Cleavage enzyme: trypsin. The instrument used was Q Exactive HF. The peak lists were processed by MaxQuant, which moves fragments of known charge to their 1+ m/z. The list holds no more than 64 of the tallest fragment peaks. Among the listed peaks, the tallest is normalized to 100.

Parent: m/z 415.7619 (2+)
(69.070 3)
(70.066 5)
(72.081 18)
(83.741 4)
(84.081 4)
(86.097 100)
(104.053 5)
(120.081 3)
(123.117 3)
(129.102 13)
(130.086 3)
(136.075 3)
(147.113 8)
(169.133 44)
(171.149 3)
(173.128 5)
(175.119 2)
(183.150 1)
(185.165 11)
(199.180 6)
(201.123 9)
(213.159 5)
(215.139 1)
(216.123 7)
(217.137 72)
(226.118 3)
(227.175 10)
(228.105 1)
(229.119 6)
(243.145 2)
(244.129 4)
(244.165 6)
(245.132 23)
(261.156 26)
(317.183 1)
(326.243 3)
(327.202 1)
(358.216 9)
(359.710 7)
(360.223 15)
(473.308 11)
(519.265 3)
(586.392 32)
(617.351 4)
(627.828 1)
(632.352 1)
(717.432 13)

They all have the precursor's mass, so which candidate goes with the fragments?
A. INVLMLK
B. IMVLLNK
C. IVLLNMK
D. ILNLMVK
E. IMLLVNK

Choice E, IMLLVNK.

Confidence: 99%
Explained peaks:
147.113: y1
261.156: y2
360.223: y3
473.308: y4
586.392: y5
717.432: y6
245.132: b2
358.216: b3
129.102: y1-18
130.086: y1-17
243.145: y2-18
244.129: y2-17
217.137: a2
185.165: internal LV-28
199.180: internal LL-28
213.159: internal LV
227.175: internal LL
326.243: internal LLV
327.202: internal LVN
72.081: immonium V
84.081: immonium K-17
86.097: immonium L/I
104.053: immonium M